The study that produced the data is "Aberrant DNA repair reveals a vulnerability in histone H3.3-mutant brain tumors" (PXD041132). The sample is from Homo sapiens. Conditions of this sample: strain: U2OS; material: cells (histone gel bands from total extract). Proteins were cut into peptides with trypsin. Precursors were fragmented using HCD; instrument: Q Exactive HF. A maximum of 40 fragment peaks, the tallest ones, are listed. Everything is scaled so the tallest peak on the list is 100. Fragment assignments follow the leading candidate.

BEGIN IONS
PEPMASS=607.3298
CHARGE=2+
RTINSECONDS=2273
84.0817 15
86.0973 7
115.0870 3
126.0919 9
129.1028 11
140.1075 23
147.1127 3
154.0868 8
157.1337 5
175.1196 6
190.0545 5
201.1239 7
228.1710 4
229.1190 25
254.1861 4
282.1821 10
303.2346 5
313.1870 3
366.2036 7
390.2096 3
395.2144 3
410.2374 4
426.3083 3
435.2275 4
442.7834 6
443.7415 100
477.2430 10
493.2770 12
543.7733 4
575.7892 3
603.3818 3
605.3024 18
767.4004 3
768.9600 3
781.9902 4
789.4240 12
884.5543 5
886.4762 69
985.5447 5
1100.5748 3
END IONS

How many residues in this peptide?
The peptide is 10 residues long.

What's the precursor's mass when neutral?
1212.645 Da, the result of (m/z minus 1.00728) times 2.

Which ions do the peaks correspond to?
y1 175.12, y3 390.21, y4 477.24, y5 605.30, y6 789.42, y6^2 395.21, y7 886.48, y7^2 443.74, y8 985.54, y8^2 493.28, y9 1100.57, b2 229.12, y7-17^2 435.23, a2 201.12, int. PK(prop)-28 254.19, int. PK(prop) 282.18, int. K(prop)Q 313.19, L/I immonium 86.10

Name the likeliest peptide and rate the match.
LDVPK(prop)QSSQR, probable

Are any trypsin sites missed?
No, none.

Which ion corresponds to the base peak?
m/z 443.7415, ion y7^2, the last 7 residues (PKQSSQR), charge 2+.

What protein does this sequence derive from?
Actin-related protein 2/3 complex subunit 1B (ARPC1B, O15143), residues 285 to 294.

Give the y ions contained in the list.
y1, y3, y4, y5, y6, y7, y8 and y9.